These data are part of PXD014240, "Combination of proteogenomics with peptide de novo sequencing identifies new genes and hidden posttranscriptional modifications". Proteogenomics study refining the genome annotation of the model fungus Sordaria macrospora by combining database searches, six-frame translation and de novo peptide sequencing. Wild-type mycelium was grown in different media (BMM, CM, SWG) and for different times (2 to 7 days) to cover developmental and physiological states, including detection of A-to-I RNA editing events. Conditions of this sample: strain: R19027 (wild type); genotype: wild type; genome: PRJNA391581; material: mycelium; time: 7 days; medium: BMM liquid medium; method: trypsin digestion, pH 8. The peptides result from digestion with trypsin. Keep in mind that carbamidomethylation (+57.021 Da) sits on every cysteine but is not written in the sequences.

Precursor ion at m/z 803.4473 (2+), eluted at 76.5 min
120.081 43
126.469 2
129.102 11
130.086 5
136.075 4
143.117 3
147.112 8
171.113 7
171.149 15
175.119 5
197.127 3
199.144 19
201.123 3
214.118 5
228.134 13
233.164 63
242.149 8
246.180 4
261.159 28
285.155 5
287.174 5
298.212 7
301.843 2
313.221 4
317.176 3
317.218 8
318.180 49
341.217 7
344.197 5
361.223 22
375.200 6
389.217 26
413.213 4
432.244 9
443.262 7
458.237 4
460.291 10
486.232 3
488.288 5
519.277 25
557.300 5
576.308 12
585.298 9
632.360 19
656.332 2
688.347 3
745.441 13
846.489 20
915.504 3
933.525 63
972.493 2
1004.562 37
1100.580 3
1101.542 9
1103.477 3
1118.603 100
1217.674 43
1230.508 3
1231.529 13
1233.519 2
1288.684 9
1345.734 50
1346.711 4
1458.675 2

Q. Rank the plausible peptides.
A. FLGAVNASTLLSDAVK (99%)

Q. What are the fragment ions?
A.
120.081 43 imm. F
126.469 2 ?
129.102 11 y1-18
130.086 5 y1-17
136.075 4 ?
143.117 3 LG-28 internal
147.112 8 y1
171.113 7 LG internal
171.149 15 ?
175.119 5 ?
197.127 3 ?
199.144 19 ?
201.123 3 LS internal
214.118 5 VN internal
228.134 13 GAV internal
233.164 63 a2
242.149 8 LGA internal
246.180 4 y2
261.159 28 b2
285.155 5 AVN internal
287.174 5 ?
298.212 7 ?
301.843 2 ?
313.221 4 ?
317.176 3 ?
317.218 8 y3
318.180 49 b3
341.217 7 LGAV internal
344.197 5 ?
361.223 22 a4
375.200 6 ?
389.217 26 b4
413.213 4 ?
432.244 9 y4
443.262 7 ?
458.237 4 ?
460.291 10 a5
486.232 3 ?
488.288 5 b5
519.277 25 y5
557.300 5 ?
576.308 12 ?
585.298 9 b6-17
632.360 19 y6
656.332 2 ?
688.347 3 ?
745.441 13 y7
846.489 20 y8
915.504 3 ?
933.525 63 y9
972.493 2 ?
1004.562 37 y10
1100.580 3 ?
1101.542 9 ?
1103.477 3 ?
1118.603 100 y11
1217.674 43 y12
1230.508 3 ?
1231.529 13 ?
1233.519 2 ?
1288.684 9 ?
1345.734 50 y14
1346.711 4 ?
1458.675 2 ?